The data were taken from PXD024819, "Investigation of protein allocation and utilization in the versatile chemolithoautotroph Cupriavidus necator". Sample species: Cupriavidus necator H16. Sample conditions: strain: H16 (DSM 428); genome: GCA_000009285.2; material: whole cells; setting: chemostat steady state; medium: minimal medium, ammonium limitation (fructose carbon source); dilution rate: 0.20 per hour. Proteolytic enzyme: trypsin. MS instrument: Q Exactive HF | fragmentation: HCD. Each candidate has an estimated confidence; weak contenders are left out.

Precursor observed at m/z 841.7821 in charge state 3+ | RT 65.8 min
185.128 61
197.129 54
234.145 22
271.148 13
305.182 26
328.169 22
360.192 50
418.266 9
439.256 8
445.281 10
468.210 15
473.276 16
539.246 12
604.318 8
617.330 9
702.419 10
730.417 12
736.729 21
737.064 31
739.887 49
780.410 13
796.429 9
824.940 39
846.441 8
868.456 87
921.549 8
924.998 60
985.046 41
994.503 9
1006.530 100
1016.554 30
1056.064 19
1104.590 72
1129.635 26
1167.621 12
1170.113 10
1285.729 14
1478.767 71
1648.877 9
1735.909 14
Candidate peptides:
- AIMPVYLSGLPVDMDRLYAIASK, 0.99
Mass error: -1.3 ppm | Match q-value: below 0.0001 | Protein match: DegT/DnrJ/EryC1/StrS aminotransferase family protein (H16_B1639, Q0K0Q0) | Protein positions: 128-150 | Taxon: Cupriavidus necator | Observed mass: 2522.324 Da
Annotation:
234.145  y2
305.182  y3
418.266  y4
921.549  y8
1167.621  y10
1478.767  y13
739.887  y13(2+)
796.429  y14(2+)
1648.877  y15
824.940  y15(2+)
1735.909  y16
868.456  y16(2+)
924.998  y17(2+)
1006.530  y18(2+)
1056.064  y19(2+)
1104.590  y20(2+)
736.729  y20(3+)
1170.113  y21(2+)
780.410  y21(3+)
185.128  b2
197.129  PV internal
328.169  MPV internal
360.192  PVY internal
473.276  PVYL internal
617.330  PVYLSG internal
737.064  y20(3+) iso1